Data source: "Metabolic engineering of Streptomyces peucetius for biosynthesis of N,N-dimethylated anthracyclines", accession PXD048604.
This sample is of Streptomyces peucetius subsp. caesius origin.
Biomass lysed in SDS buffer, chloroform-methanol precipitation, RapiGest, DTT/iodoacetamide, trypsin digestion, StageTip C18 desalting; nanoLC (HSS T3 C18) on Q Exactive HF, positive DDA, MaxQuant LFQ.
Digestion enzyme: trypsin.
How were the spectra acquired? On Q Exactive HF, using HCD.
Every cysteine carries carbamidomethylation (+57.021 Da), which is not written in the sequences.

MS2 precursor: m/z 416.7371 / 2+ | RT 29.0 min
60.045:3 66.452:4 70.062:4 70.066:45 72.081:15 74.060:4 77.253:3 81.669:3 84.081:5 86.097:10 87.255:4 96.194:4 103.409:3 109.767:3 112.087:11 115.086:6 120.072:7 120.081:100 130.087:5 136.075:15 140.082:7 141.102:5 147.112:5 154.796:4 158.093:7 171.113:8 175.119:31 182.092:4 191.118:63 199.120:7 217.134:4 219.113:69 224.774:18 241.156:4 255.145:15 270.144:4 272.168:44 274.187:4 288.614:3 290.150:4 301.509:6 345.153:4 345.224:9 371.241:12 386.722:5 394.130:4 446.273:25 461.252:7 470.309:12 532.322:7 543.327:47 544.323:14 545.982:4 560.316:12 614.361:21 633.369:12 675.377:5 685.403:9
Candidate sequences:
1) FAAPTAVR 99%
Modified residues: none | Monoisotopic mass: 831.4603 Da | Intensity explained: 67% | Cleavages seen: 7 of 7 | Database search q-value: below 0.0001 | Observed mass: 831.460 Da | Residues the ladder does not order: none
Annotated peaks:
70.066  imm P
72.081  imm V
74.060  imm T
112.087  imm R-NH3
120.081  imm F
158.093  y1-NH3+
171.113  AV internal
175.119  y1+
191.118  a2+
219.113  b2+
270.144  APT internal
272.168  y5++
274.187  y2+
290.150  b3+
345.224  y3+
446.273  y4+
543.327  y5+
614.361  y6+
685.403  y7+